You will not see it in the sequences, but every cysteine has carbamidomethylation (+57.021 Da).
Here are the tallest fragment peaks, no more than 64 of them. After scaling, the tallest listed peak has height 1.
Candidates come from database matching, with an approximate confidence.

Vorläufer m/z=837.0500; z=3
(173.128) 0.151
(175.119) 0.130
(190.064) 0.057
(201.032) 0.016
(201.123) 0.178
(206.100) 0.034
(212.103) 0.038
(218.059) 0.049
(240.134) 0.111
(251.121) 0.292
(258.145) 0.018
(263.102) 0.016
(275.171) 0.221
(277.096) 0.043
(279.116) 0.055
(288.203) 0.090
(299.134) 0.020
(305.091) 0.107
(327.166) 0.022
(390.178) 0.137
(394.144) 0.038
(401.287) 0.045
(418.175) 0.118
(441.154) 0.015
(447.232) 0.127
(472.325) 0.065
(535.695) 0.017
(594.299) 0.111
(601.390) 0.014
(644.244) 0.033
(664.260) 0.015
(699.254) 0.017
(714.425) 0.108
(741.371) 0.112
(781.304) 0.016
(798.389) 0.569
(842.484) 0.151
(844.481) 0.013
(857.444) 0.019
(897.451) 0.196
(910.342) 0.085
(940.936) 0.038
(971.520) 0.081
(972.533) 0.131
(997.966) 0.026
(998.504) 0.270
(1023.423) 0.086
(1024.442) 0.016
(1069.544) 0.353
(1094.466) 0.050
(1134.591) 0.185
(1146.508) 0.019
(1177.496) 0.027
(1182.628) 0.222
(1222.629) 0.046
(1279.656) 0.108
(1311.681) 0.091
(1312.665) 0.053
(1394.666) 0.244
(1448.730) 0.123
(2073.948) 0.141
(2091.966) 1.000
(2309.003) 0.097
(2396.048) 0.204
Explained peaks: 175.119 = y1, 447.232 = y5, 594.299 = y6, 741.371 = y7, 798.389 = y8, 897.451 = y9, 998.504 = y10, 1069.544 = y11, 1182.628 = y12, 1311.681 = y13, 1448.730 = y14, 940.936 = y18++, 997.966 = y19++, 2091.966 = y20, 2309.003 = y22, 2396.048 = y23, 201.123 = b2, 258.145 = b3, 418.175 = b4, 664.260 = b12++, 2073.948 = y20-H2O, 1146.508 = y22-NH3++, 240.134 = b3-H2O, 173.128 = a2, 390.178 = a4, 190.064 = int GC-CO, 212.103 = int PN, 218.059 = int GC, 299.134 = int PNS, 305.091 = int SGC, 644.244 = int PNSCGQ
ID: ISGCPNSCGQHEIATVGFFGGASR
Confidence: 0.99
Modifications: only the fixed ones
Monoisotopic mass: 2508.1274 Da
Precursor error: +0.3 ppm
Explained intensity: 67%
Bond coverage: 17 of 23
Taxon: Nitrososphaera viennensis
Measured neutral mass: 2508.128 Da

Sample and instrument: The sample derives from Nitrososphaera viennensis EN76. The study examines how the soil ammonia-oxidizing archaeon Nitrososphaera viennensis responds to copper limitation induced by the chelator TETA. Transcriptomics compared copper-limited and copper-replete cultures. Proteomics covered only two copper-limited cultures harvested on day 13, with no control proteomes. Conditions of this sample: strain: EN76; material: cells; treatment: copper limitation (TETA chelator); time: 13 days; extract: TRIzol protein extract. The enzyme used for digestion was trypsin. The peptides were measured on Q Exactive Plus. Multiply charged fragments may be listed at their singly charged m/z, since the data were charge-deconvoluted.